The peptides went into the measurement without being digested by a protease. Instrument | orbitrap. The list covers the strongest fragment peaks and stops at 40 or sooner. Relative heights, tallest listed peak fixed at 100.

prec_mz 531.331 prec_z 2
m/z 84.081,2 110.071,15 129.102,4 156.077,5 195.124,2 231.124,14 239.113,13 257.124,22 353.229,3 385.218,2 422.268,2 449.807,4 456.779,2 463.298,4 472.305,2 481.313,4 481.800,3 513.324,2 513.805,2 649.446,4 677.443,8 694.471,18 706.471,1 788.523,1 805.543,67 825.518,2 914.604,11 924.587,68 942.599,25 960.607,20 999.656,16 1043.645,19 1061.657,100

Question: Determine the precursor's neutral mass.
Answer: The calculation (m/z − 1.00728) × 2 returns 1060.647 Da.

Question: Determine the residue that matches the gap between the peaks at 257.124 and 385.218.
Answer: The spacing of 128.094 matches lysine (K), whose residue mass is 128.095.

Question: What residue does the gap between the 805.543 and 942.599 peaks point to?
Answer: With a residue mass of 137.059, histidine (H) matches the gap of 137.056.

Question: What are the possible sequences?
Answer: VPRKPVKHT (99%)

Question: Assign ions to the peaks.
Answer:
257.124 y_2+
385.218 y_3+
481.800 y_8++
353.229 b_3+
677.443 b_6+
805.543 b_7+
942.599 b_8+
239.113 y_2-H2O+
788.523 b_7-NH3+
924.587 b_8-H2O+
649.446 a_6+
914.604 a_8+
1061.657 prec+
706.471 internal PRKPVK
84.081 imm. K-NH3
110.071 imm. H

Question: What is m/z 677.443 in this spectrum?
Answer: Ion b_6+ is the peak at m/z 677.443: the first 6 residues (VPRKPV), charge 1+.

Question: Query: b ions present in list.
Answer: b3, b6, b7 and b8.

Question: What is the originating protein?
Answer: Filamin-A (FLNA, P21333), residues 736 to 744.